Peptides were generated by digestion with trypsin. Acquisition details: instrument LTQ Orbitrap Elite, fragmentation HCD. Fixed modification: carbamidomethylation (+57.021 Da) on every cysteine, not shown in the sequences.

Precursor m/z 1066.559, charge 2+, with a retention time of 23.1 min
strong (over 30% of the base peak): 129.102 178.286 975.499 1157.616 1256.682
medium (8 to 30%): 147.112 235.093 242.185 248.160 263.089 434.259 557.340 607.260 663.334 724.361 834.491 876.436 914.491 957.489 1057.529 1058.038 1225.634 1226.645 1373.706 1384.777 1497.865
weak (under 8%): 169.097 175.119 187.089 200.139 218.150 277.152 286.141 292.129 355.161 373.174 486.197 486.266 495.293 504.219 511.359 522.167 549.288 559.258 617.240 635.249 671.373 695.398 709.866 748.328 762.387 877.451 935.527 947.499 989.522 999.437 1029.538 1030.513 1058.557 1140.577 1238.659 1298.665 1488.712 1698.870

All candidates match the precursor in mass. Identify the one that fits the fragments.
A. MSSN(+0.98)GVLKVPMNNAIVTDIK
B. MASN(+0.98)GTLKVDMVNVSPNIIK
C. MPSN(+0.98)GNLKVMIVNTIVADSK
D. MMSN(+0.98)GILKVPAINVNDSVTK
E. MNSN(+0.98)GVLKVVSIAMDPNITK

D: MMSN(+0.98)GILKVPAINVNDSVTK. Matched b and y ions per candidate: 1 for A, 1 for B, 1 for C, 20 for D and 2 for E.

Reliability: 0.95
Annotated peaks:
- y1 +K, 147.112
- y2 +T, 248.160
- y4 +SV, 434.259
- y5 +D, 549.288
- y6 +N, 663.334
- y7 +V, 762.387
- y9 +IN, 989.522
- y11 +PA, 1157.616
- y13 +KV, 1384.777
- y14 +L, 1497.865
- y16^2 +GI, 834.491
- y18^2 +SN(+0.98), 935.527
- b2 +MM, 263.089
- b5 +SN(+0.98)G, 522.167
- b6 +I, 635.249
- b7 +L, 748.328
- b8 +K, 876.436
- b9 +V, 975.499
- b12 +PAI, 1256.682
- b16, 1698.870
- y1-H2O, 129.102
- y11-NH3, 1140.577
- b6-H2O, 617.240
- b9-H2O, 957.489
- b12-H2O, 1238.659
- a2, 235.093
- a6, 607.260
- a9, 947.499
- parent-NH3^2, 1058.038
- internal PA, 169.097
- internal LK, 242.185
- internal N(+0.98)GI, 286.141
- internal SN(+0.98)GI, 373.174
- internal PAINV, 495.293